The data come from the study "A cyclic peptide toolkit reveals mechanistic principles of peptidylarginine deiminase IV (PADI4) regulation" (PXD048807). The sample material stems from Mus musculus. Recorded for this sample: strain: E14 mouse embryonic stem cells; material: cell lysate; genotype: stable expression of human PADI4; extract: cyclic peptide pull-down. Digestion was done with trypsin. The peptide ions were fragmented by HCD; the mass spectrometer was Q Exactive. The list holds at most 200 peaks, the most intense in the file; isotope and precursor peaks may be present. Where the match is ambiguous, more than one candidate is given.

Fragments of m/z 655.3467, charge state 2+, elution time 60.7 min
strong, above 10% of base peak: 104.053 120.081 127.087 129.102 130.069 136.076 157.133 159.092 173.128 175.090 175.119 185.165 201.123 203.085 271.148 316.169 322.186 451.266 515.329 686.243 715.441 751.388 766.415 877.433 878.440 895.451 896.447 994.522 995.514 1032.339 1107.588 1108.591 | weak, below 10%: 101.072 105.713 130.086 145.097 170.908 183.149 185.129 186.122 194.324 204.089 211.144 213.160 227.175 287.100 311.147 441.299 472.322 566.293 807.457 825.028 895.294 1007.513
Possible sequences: {"MALVESLDYLR": "firm"}
Calculated monoisotopic mass: 1308.6748 Da
Explained intensity: 65%
Backbone bonds with an ion: 7 of 10
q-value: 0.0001
Taxon: Mus musculus
Order not shown by the fragments: M1-A2, S6-L7, Y9-L10
Peaks accounted for: immonium M = 104.053 | immonium Y = 136.076 | int. AL-CO = 157.133 | int. SL-CO = 173.128 | a2 = 175.090 | y1 = 175.119 | int. AL = 185.129 | int. LV-CO = 185.165 | int. SL = 201.123 | b2 = 203.085 | b2 13C = 204.089 | int. LV = 213.160 | b3 = 316.169 | y3 = 451.266 | y4 = 566.293 | y6 = 766.415 | y7-H2O = 877.433 | y7-H2O 13C = 878.440 | y7 = 895.451 | y7 13C = 896.447 | y8 = 994.522